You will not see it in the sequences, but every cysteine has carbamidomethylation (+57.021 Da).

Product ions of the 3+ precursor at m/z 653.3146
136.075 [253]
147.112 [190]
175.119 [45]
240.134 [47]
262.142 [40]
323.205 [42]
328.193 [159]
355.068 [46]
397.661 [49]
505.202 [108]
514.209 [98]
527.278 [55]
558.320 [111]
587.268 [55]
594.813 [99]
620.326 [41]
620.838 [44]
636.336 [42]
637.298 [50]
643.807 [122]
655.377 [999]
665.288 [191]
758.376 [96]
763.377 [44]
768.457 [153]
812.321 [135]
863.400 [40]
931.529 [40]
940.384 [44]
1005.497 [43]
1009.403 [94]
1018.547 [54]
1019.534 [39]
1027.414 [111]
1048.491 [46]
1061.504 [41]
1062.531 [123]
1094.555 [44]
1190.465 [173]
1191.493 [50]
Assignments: 136.075: Y immonium, 147.112: y1, 323.205: int(PPK), 328.193: y6^2, 397.661: b6-18^2, 505.202: b8-18^2, 514.209: b8^2, 558.320: y5, 655.377: y6, 665.288: b5, 768.457: y7, 812.321: b6, 931.529: y8, 940.384: b7, 1009.403: b8-18, 1018.547: y9, 1027.414: b8, 1190.465: b9
Rank 1: RYDTEM[Oxidation]QSYIPPKGEK
Conf.: high
Modified residues: oxidation on M6; Calculated monoisotopic mass: 1956.9251 Da; Precursor error: -1.6 ppm; Cleavages seen: 8 of 15; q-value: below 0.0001; Measured neutral mass: 1956.922 Da

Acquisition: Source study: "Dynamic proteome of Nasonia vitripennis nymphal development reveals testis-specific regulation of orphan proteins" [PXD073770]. The biological material was derived from Nasonia vitripennis. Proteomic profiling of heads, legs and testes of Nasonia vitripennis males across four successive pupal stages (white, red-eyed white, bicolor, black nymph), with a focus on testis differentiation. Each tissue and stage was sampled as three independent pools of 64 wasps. Digestion of the proteins employed trypsin. The peptides were measured on Q Exactive HF.